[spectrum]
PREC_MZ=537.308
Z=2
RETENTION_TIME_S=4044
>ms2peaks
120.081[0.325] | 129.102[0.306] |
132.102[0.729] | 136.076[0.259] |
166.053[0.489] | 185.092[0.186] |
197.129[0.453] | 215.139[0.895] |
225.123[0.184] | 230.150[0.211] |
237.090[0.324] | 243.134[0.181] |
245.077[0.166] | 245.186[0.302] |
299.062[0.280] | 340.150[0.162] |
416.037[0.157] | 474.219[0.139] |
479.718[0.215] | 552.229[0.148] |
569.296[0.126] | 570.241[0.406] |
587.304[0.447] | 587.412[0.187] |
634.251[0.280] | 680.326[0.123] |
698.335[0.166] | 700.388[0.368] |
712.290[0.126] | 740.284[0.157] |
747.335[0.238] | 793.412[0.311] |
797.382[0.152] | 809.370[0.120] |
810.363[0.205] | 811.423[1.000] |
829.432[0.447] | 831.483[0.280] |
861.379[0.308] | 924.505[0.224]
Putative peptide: ELDETKIIL, 99%
Formula: C48H84N10O17
Calculated monoisotopic mass: 1072.6016 Da
Cleavages seen: 4 of 8
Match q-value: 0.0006
Taxon: Homo sapiens
Order not fixed by the main ion series: E1-L2, D3-E4, T5-I7
Peaks accounted for: 132.10 [y_1], 215.14 [a_2], 225.12 [b_2-H2O], 230.15 [int(TK)], 243.13 [b_2], 245.08 [int(DE)], 245.19 [y_2], 340.15 [b_3-H2O], 474.22 [int(DETK)], 570.24 [b_5-H2O], 587.41 [y_5], 698.34 [b_6-H2O], 811.42 [b_7-H2O], 829.43 [b_7], 831.48 [y_7], 924.51 [b_8-H2O]

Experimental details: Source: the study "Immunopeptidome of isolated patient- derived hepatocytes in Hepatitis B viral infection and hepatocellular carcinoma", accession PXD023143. The sample was prepared from Homo sapiens. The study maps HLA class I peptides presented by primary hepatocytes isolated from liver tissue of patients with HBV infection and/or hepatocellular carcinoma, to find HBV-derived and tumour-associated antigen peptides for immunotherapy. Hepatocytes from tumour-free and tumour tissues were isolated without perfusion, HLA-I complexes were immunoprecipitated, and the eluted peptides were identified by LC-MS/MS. The sample: extract: HLA-I bound peptides (immunoprecipitation). The experiment did not involve protease digestion of the sample. Setup: Orbitrap Fusion Lumos, HCD.